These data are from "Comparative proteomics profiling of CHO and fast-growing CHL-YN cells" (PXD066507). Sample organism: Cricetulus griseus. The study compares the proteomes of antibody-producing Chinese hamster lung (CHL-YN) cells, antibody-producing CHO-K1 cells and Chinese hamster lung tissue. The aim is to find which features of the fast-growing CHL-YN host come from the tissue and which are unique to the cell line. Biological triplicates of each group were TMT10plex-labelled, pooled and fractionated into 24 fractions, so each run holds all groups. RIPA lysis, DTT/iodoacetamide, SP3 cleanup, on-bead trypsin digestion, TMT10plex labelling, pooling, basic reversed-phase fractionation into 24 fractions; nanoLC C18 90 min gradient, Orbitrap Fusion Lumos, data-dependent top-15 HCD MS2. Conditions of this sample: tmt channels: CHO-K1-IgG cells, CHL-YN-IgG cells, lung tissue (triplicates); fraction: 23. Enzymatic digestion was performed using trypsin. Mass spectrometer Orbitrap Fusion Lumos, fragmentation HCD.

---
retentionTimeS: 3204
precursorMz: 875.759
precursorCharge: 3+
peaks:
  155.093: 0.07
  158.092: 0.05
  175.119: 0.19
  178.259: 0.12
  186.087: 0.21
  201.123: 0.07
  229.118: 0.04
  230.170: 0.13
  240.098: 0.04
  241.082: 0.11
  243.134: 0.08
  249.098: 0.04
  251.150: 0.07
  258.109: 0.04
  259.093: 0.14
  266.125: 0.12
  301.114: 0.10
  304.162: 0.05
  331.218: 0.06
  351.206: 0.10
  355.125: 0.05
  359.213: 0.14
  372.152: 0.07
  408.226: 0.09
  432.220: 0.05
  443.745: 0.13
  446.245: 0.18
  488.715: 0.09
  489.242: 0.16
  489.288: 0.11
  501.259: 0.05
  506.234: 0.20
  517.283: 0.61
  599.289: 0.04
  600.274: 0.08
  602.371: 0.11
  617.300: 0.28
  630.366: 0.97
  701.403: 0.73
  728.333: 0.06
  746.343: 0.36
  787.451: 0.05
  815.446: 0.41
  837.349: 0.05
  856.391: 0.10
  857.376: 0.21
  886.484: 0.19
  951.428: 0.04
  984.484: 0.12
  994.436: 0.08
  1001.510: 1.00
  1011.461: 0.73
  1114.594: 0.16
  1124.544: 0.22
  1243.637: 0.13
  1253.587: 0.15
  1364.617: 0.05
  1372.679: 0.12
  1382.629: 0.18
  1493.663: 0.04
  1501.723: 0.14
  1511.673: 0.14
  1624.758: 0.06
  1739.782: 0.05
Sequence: (tmt)-ESALANADLEEEIHQEQGQER 99%
Modified residues: a TMT 6/10/11-plex tag on the N-terminus
Molecular formula: C105[13C]4H174N31[15N]O43
Intensity explained: 92%
Bonds covered: 19 of 20
Precursor neutral mass: 2624.255 Da
Order not fixed by the main ion series: H14-Q15
Peaks accounted for: 158.092 = y1-NH3; 175.119 = y1; 186.087 = int. AN; 201.123 = int. DL-CO; 229.118 = int. DL; 230.170 = intact tag; 240.098 = int. QE-H2O; 241.082 = int. EE-H2O; 243.134 = int. LE; 251.150 = int. IH; 258.109 = int. QE; 259.093 = int. EE; 266.125 = int. HQ; 301.114 = int. NAD; 304.162 = y2; 331.218 = a1; 359.213 = b1; 372.152 = int. ANAD; 432.220 = y3; 446.245 = b2; 489.242 = y4; 489.288 = a3; 506.234 = y8^2+; 517.283 = b3; 599.289 = y5-H2O; 600.274 = y5-NH3; 602.371 = a4; 617.300 = y5; 630.366 = b4; 701.403 = b5; 728.333 = y6-H2O; 746.343 = y6; 787.451 = a6; 815.446 = b6; 856.391 = y7-H2O; 857.376 = y7-NH3; 886.484 = b7; 984.484 = b8-NH3; 994.436 = y8-NH3; 1001.510 = b8; 1011.461 = y8; 1114.594 = b9; 1124.544 = y9; 1243.637 = b10; 1253.587 = y10; 1364.617 = y11-H2O; 1372.679 = b11; 1382.629 = y11; 1493.663 = y12-H2O; 1501.723 = b12; 1511.673 = y12; 1624.758 = y13; 1739.782 = y14